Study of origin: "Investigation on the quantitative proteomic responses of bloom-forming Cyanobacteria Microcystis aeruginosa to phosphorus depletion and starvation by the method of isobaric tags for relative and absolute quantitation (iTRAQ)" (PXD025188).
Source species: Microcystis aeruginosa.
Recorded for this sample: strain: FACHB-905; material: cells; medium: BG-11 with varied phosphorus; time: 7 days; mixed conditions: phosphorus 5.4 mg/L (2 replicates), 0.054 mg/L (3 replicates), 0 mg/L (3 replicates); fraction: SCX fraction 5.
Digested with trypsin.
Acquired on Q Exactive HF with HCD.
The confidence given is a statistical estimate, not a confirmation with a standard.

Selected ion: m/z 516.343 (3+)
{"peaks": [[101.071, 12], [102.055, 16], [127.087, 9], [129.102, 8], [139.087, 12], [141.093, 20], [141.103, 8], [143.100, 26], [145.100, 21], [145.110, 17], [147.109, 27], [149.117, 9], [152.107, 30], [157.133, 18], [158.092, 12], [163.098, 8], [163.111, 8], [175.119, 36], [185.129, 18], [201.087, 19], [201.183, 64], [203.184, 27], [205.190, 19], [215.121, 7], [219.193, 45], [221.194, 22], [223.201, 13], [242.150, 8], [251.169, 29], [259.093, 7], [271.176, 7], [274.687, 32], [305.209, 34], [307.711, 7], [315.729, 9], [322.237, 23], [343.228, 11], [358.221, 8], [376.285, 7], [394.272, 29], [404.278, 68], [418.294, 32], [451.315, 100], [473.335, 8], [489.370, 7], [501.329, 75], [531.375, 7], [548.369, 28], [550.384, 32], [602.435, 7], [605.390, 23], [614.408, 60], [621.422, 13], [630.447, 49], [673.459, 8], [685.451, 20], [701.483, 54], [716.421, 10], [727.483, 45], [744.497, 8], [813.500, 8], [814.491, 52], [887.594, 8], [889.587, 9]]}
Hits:
  (itraq8)-VLIALQGPK(itraq8) [99%]
Modifications: an iTRAQ 8-plex tag on the N-terminus and an iTRAQ 8-plex tag on K9
Chemical formula: C58[13C]14H127N17[15N]2O17
Theoretical neutral mass: 1546.0068 Da
Explained intensity: 29%
Bonds covered: 6 of 8
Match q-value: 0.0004
Source protein: Aminomethyltransferase (gcvT, B0JJ08)
Position in protein: 151-159
Protein's organism: Microcystis aeruginosa
Observed mass: 1546.007 Da
Order not fixed by the main ion series: L5-Q6
Fragment matches: 101.07 = imm(Q); 274.69 = y(2)(2+); 305.21 = tag ion; 376.29 = a(1); 404.28 = b(1); 451.32 = y(1); 489.37 = a(2); 548.37 = y(2); 605.39 = y(3); 630.45 = b(3); 701.48 = b(4); 716.42 = y(4)-NH3